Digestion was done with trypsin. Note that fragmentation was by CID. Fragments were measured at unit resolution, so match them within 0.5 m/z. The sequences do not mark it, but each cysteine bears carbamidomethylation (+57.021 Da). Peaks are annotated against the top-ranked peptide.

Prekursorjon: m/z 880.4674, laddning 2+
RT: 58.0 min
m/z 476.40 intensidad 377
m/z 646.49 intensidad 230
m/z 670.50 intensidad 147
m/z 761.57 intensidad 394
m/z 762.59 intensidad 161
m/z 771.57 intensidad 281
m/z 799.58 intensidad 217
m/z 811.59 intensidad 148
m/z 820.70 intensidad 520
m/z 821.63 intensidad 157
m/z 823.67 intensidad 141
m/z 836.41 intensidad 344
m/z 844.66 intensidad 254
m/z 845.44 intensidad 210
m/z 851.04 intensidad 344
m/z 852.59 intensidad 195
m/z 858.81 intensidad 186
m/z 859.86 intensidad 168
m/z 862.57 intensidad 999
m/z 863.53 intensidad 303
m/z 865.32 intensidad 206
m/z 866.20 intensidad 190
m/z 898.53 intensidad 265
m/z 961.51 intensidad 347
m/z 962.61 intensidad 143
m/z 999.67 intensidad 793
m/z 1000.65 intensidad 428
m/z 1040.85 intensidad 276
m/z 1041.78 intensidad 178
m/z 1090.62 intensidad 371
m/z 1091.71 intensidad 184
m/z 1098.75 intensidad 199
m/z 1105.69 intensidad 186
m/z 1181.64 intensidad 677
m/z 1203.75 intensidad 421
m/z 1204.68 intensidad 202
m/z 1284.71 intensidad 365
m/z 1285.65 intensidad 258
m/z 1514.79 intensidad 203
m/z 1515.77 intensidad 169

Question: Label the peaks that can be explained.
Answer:
- y4, 476.40
- y6, 646.49
- y7, 761.57
- y8, 862.57
- y9, 961.51
- y10, 1090.62
- y11, 1203.75
- y15++, 823.67
- b6, 670.50
- b7, 799.58
- b8, 898.53
- b9, 999.67
- b12, 1284.71
- b14, 1514.79
- a7, 771.57
- y7 M+1, 762.59
- y8 M+1, 863.53
- y9 M+1, 962.61
- b9 M+1, 1000.65
- y10 M+1, 1091.71
- y11 M+1, 1204.68
- b12 M+1, 1285.65
- b14 M+1, 1515.77

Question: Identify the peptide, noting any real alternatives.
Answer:
#1 NIDTILEVTDGIMVAR: 0.99

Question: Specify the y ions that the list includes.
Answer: y4, y6, y7, y8, y9, y10, y11 and y15.

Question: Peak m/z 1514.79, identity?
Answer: m/z 1514.79: b14, the first 14 residues (NIDTILEVTDGIMV), charge 1+.